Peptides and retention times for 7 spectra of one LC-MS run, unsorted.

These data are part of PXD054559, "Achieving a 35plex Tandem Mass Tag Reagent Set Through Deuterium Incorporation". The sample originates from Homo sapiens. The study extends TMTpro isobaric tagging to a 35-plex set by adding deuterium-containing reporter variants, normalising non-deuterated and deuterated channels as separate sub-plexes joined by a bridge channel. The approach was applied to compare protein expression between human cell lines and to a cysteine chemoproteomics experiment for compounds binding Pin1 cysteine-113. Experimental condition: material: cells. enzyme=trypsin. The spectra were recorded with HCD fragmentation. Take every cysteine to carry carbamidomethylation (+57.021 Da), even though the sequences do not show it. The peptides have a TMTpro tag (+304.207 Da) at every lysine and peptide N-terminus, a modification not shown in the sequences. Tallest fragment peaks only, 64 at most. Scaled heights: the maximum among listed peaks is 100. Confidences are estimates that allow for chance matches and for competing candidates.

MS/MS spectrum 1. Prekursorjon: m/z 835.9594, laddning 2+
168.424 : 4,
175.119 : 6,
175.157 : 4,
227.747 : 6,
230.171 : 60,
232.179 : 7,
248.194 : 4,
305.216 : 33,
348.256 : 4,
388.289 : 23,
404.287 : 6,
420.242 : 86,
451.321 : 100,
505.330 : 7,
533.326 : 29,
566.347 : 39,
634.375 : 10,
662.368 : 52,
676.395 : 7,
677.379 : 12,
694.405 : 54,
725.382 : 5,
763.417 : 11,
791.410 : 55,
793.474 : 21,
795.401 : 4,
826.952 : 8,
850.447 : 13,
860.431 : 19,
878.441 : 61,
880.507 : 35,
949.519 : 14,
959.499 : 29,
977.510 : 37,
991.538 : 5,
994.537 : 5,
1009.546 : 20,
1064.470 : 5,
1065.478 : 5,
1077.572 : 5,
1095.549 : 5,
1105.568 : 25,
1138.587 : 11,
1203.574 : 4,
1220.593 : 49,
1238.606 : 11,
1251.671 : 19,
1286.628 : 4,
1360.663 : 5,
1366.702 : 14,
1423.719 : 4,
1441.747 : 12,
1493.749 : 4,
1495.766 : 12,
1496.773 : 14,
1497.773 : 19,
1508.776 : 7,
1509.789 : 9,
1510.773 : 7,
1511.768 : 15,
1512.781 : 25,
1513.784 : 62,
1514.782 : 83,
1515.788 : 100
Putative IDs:
1. DLEESVQDK 99%
Fragment ions:
| m/z | ion |
|---|---|
| 305.216 | whole tag |
| 420.242 | b_1 |
| 451.321 | y_1 |
| 505.330 | a_2 |
| 533.326 | b_2 |
| 566.347 | y_2 |
| 634.375 | a_3 |
| 662.368 | b_3 |
| 676.395 | y_3-H2O |
| 677.379 | y_3-NH3 |
| 694.405 | y_3 |
| 763.417 | a_4 |
| 791.410 | b_4 |
| 793.474 | y_4 |
| 826.952 | precursor-H2O²⁺ |
| 850.447 | a_5 |
| 860.431 | b_5-H2O |
| 878.441 | b_5 |
| 880.507 | y_5 |
| 949.519 | a_6 |
| 959.499 | b_6-H2O |
| 977.510 | b_6 |
| 991.538 | y_6-H2O |
| 1009.546 | y_6 |
| 1077.572 | a_7 |
| 1105.568 | b_7 |
| 1138.587 | y_7 |
| 1203.574 | b_8-NH3 |
| 1220.593 | b_8 |
| 1251.671 | y_8 |
Eluted at 32.7 min

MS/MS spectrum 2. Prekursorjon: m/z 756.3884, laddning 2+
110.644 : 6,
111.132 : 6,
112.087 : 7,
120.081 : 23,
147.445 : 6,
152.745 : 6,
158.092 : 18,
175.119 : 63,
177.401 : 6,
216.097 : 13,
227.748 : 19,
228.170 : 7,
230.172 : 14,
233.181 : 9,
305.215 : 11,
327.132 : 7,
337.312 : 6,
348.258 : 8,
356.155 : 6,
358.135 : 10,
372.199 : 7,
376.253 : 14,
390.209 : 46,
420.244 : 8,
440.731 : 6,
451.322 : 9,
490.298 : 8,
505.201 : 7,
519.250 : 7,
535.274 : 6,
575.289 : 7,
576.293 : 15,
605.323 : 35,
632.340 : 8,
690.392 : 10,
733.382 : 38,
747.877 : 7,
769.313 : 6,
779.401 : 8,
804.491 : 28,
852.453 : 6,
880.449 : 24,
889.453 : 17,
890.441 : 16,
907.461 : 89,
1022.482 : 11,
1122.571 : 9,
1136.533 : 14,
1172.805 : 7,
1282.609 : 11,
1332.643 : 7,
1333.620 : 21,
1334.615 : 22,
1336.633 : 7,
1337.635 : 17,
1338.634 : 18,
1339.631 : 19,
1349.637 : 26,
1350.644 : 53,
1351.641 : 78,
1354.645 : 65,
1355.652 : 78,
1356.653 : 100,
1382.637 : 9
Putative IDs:
1. ANDQFLESQR 90%
Fragment ions:
| m/z | ion |
|---|---|
| 112.087 | imm R-NH3 |
| 120.081 | imm F |
| 158.092 | y_1-NH3 |
| 175.119 | y_1 |
| 305.215 | whole tag |
| 348.258 | a_1 |
| 358.135 | internal-NDQ |
| 372.199 | y_3-H2O |
| 376.253 | b_1 |
| 390.209 | y_3 |
| 490.298 | b_2 |
| 505.201 | internal-NDQF |
| 519.250 | y_4 |
| 605.323 | b_3 |
| 632.340 | y_5 |
| 733.382 | b_4 |
| 747.877 | precursor-NH3²⁺ |
| 779.401 | y_6 |
| 852.453 | a_5 |
| 880.449 | b_5 |
| 889.453 | y_7-H2O |
| 890.441 | y_7-NH3 |
| 907.461 | y_7 |
| 1022.482 | y_8 |
| 1122.571 | b_7 |
| 1136.533 | y_9 |
Eluted at 23.3 min

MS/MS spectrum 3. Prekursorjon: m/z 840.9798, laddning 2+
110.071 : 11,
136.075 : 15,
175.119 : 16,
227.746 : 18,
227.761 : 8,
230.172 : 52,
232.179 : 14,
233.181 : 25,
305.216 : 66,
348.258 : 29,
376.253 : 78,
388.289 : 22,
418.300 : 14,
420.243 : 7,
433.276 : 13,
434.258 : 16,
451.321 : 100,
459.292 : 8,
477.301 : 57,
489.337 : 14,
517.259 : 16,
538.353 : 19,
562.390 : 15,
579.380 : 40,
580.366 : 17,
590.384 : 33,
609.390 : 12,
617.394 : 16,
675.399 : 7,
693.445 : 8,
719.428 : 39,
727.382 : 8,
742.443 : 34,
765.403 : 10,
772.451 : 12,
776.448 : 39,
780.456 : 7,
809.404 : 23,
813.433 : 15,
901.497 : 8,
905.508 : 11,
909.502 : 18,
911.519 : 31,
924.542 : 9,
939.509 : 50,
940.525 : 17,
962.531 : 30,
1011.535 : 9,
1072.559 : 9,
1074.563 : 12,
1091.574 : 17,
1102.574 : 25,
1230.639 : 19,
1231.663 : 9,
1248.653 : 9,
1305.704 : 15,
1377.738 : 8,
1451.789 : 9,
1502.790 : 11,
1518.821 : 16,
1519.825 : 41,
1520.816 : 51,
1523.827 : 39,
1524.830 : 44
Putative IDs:
1. ATIEGYYQK 99%
Fragment ions:
| m/z | ion |
|---|---|
| 136.075 | imm Y |
| 305.216 | whole tag |
| 348.258 | a_1 |
| 376.253 | b_1 |
| 451.321 | y_1 |
| 459.292 | b_2-H2O |
| 477.301 | b_2 |
| 562.390 | a_3 |
| 579.380 | y_2 |
| 590.384 | b_3 |
| 719.428 | b_4 |
| 742.443 | y_3 |
| 776.448 | b_5 |
| 905.508 | y_4 |
| 911.519 | a_6 |
| 939.509 | b_6 |
| 962.531 | y_5 |
| 1091.574 | y_6 |
| 1102.574 | b_7 |
| 1230.639 | b_8 |
| 1305.704 | y_8 |
Eluted at 37.9 min

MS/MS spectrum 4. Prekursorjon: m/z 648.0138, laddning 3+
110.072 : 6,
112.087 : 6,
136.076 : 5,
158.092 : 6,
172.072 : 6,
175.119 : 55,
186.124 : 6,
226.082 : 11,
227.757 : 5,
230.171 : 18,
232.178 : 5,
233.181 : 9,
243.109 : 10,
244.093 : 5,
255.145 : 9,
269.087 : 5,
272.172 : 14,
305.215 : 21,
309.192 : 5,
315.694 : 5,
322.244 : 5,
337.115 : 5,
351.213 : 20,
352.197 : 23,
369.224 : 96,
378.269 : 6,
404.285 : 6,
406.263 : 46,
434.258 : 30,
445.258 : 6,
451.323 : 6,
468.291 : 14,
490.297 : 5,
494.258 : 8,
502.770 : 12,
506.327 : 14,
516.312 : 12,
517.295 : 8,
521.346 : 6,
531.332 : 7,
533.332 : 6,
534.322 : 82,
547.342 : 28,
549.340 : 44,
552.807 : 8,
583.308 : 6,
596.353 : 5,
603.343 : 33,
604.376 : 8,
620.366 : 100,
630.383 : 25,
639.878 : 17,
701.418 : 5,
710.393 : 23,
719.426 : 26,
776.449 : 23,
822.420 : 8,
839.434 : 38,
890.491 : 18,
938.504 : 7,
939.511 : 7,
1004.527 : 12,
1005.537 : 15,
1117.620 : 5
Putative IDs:
1. ELTAGNNVENQVPPR 99%
Fragment ions:
| m/z | ion |
|---|---|
| 112.087 | imm R-NH3 |
| 158.092 | y_1-NH3 |
| 172.072 | internal-GN |
| 175.119 | y_1 |
| 226.082 | internal-EN-H2O |
| 243.109 | internal-NQ |
| 244.093 | internal-EN |
| 255.145 | y_2-NH3 |
| 272.172 | y_2 |
| 305.215 | whole tag |
| 351.213 | y_3-H2O |
| 352.197 | y_3-NH3 |
| 369.224 | y_3 |
| 406.263 | a_1 |
| 434.258 | b_1 |
| 468.291 | y_4 |
| 547.342 | b_2 |
| 596.353 | y_5 |
| 630.383 | b_3-H2O |
| 701.418 | b_4-H2O |
| 710.393 | y_6 |
| 719.426 | b_4 |
| 776.449 | b_5 |
| 839.434 | y_7 |
| 890.491 | b_6 |
| 938.504 | y_8 |
| 939.511 | y_8 M+1 |
| 1004.527 | b_7 |
| 1005.537 | b_7 M+1 |
Eluted at 30.4 min

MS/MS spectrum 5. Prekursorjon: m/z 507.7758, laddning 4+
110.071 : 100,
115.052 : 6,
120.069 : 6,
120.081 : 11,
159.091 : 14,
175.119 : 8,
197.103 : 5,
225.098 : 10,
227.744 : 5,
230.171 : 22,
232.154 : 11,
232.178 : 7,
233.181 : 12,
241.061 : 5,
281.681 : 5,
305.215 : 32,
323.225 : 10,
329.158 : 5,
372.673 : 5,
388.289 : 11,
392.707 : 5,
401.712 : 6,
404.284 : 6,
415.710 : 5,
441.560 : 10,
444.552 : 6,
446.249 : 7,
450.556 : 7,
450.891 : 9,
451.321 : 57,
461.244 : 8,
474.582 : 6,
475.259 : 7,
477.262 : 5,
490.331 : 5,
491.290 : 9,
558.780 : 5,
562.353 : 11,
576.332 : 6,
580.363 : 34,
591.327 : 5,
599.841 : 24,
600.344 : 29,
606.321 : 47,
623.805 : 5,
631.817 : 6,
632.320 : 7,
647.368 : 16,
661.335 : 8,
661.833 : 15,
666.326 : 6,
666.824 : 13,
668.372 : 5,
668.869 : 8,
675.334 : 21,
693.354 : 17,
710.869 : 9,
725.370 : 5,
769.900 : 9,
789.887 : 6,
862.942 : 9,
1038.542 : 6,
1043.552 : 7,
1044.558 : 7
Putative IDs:
1. WDSHFRESVEK 99%
Fragment ions:
| m/z | ion |
|---|---|
| 110.071 | imm H |
| 120.081 | imm F |
| 159.091 | imm W |
| 197.103 | internal-SH-CO |
| 225.098 | internal-SH |
| 281.681 | y_2-H2O²⁺ |
| 305.215 | whole tag |
| 415.710 | b_4²⁺ |
| 450.556 | b_8³⁺ |
| 450.891 | b_8³⁺ M+1 |
| 451.321 | y_1 |
| 491.290 | b_1 |
| 558.780 | b_6-NH3²⁺ |
| 562.353 | y_2-H2O |
| 580.363 | y_2 |
| 591.327 | y_7-NH3²⁺ |
| 599.841 | y_7²⁺ |
| 600.344 | y_7²⁺ M+1 |
| 606.321 | b_2 |
| 631.817 | b_7²⁺ |
| 632.320 | b_7²⁺ M+1 |
| 666.326 | b_8-H2O²⁺ |
| 666.824 | b_8-NH3²⁺ |
| 668.372 | y_8²⁺ |
| 668.869 | y_8²⁺ M+1 |
| 675.334 | b_8²⁺ |
| 693.354 | b_3 |
Eluted at 34.2 min

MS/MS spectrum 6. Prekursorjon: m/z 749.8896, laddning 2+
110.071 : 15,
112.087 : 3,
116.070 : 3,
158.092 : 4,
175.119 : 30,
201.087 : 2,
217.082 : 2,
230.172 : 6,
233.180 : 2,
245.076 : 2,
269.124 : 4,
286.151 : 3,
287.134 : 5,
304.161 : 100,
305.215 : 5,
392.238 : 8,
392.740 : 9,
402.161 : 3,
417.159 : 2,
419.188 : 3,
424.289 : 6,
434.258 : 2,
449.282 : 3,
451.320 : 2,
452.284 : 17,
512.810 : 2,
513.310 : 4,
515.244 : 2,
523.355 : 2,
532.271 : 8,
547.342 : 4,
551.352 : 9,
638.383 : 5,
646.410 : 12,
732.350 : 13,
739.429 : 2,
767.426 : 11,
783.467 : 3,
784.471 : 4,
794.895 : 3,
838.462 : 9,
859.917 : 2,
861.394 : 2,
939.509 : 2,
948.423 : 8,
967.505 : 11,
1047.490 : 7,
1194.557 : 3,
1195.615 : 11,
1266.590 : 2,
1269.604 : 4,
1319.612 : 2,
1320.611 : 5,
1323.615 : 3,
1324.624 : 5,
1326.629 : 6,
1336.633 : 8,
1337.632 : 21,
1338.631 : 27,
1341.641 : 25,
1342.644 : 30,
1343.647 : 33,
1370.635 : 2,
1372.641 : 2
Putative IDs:
1. FVSEAELDER 99%
Fragment ions:
| m/z | ion |
|---|---|
| 112.087 | imm R-NH3 |
| 158.092 | y_1-NH3 |
| 175.119 | y_1 |
| 201.087 | internal-EA |
| 217.082 | internal-SE |
| 245.076 | internal-DE |
| 286.151 | y_2-H2O |
| 287.134 | y_2-NH3 |
| 304.161 | y_2 |
| 305.215 | whole tag |
| 402.161 | y_3-NH3 |
| 417.159 | internal-SEAE |
| 419.188 | y_3 |
| 424.289 | a_1 |
| 452.284 | b_1 |
| 515.244 | y_4-NH3 |
| 523.355 | a_2 |
| 532.271 | y_4 |
| 551.352 | b_2 |
| 638.383 | b_3 |
| 732.350 | y_6 |
| 739.429 | a_4 |
| 767.426 | b_4 |
| 838.462 | b_5 |
| 861.394 | y_7 |
| 939.509 | a_6 |
| 948.423 | y_8 |
| 967.505 | b_6 |
| 1047.490 | y_9 |
| 1195.615 | b_8 |
Eluted at 41.3 min

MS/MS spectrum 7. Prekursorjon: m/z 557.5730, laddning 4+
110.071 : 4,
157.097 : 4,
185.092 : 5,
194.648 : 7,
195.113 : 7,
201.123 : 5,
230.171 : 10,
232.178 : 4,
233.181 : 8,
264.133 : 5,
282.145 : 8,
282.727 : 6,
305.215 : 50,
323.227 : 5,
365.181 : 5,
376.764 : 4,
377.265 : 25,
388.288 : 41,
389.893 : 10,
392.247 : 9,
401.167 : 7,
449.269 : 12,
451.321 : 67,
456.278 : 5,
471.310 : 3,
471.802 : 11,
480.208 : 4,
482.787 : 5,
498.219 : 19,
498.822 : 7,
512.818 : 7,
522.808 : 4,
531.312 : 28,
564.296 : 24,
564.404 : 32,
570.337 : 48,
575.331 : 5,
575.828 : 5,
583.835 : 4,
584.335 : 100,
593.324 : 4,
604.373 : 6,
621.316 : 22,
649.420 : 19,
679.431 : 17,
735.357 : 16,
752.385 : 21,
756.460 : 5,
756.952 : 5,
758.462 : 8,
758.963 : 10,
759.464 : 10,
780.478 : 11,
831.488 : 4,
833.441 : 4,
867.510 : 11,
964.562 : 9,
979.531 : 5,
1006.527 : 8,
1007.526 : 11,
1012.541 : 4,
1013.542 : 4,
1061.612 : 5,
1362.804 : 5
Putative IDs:
1. SGNGNKPPSTDLK 90%
Fragment ions:
| m/z | ion |
|---|---|
| 264.133 | internal-PPS-H2O |
| 282.145 | internal-PPS |
| 305.215 | whole tag |
| 392.247 | b_1 |
| 401.167 | internal-PSTD |
| 449.269 | b_2 |
| 451.321 | y_1 |
| 482.787 | y_6²⁺ |
| 498.219 | internal-PPSTD |
| 531.312 | y_7²⁺ |
| 564.404 | y_2 |
| 575.331 | b_6-NH3²⁺ |
| 575.828 | b_6-NH3²⁺ M+1 |
| 604.373 | internal-GNK |
| 679.431 | y_3 |
| 780.478 | y_4 |
| 867.510 | y_5 |
| 964.562 | y_6 |
| 1061.612 | y_7 |
Eluted at 26.2 min